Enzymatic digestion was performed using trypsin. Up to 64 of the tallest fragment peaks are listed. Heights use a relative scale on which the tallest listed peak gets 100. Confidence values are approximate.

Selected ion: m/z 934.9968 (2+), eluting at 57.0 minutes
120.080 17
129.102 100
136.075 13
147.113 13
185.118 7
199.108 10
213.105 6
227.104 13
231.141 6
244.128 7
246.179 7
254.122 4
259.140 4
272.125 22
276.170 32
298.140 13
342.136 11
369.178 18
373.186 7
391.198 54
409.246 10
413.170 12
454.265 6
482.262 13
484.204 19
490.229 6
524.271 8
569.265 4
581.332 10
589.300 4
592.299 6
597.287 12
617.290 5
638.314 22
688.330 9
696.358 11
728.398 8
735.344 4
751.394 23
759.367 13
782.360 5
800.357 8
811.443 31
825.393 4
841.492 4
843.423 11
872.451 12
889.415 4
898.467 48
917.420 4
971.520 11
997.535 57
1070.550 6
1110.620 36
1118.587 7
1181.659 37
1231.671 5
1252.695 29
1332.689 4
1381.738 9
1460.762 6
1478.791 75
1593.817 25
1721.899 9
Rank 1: FKDPEAAIVFINDYVK
Conf.: 99%
PTMs: none; Formula: C89H133N19O25; Calculated mass: 1867.9720 Da; Precursor error: +3.8 ppm; Matched intensity: 79%; Cleavages seen: 15 of 15; Observed mass: 1867.979 Da
Fragment assignments:
y1: 147.113
y2: 246.179
y3: 409.246
y4: 524.271
y5: 638.314
y6: 751.394
y7: 898.467
y8: 997.535
y9: 1110.620
y10: 1181.659
y11: 1252.695
y12: 1381.738
y13: 1478.791
y14: 1593.817
y15: 1721.899
b2: 276.170
b3: 391.198
b5: 617.290
b6: 688.330
b7: 759.367
b8: 872.451
b9: 971.520
b10: 1118.587
b11: 1231.671
y1-H2O: 129.102
b3-H2O: 373.186
a5: 589.300
internal PE-CO: 199.108
internal PE: 227.104
internal KD: 244.128
internal EAA: 272.125
internal PEA: 298.140
internal PEAA: 369.178
internal PEAAI: 482.262
internal FIND: 490.229
internal PEAAIV: 581.332
imm. F: 120.080
imm. Y: 136.075